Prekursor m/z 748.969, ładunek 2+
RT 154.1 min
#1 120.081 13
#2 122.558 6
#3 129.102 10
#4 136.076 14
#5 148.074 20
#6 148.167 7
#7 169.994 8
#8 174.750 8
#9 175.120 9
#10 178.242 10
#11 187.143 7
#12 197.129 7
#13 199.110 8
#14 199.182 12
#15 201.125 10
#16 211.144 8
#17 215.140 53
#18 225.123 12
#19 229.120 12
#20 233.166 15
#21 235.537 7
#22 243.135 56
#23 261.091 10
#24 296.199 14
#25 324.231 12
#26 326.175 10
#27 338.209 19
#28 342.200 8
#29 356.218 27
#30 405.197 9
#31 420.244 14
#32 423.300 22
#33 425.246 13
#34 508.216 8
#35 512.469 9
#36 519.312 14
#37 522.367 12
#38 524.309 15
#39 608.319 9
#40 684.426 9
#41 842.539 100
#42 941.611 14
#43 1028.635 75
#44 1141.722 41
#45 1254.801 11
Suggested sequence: EILLSVPLIVVSSK (high, 99%)
PTMs: none | Molecular formula: C70H125N15O20 | Share of listed intensity explained: 66% | Bond coverage: 7 of 13 | Neutral mass: 1495.923 Da
Ions assigned:
mz,ion
842.539,y8
1028.635,y10
243.135,b2
215.140,a2
1141.722,y11
356.218,b3
423.300,internal VPLI
338.209,b3-H2O
941.611,y9
420.244,y4
519.312,y5
522.367,internal PLIVV
324.231,internal PLI
225.123,b2-H2O
1254.801,y12
129.102,y1-H2O
201.125,internal LS
211.144,internal PL
197.129,internal VP

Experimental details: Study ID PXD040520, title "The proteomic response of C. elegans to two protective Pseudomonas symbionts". Sample: Caenorhabditis elegans. About 1,500 worms per replicate were lysed with SDS/guanidinium buffer, sonicated with glass beads, reduced, alkylated and digested by SP3. Label-free DDA HCD nanoLC-MS/MS used a 2 h gradient on a 50 cm C18 column with an Orbitrap Fusion Lumos. Sample conditions: material: whole body; genotype: wild type; treatment: Pseudomonas lurida MYb11; time: 12 h post L4 (young adult); medium: peptone-free medium plates. Proteins were digested with trypsin. Instrument: Orbitrap Fusion Lumos (fragmentation by HCD).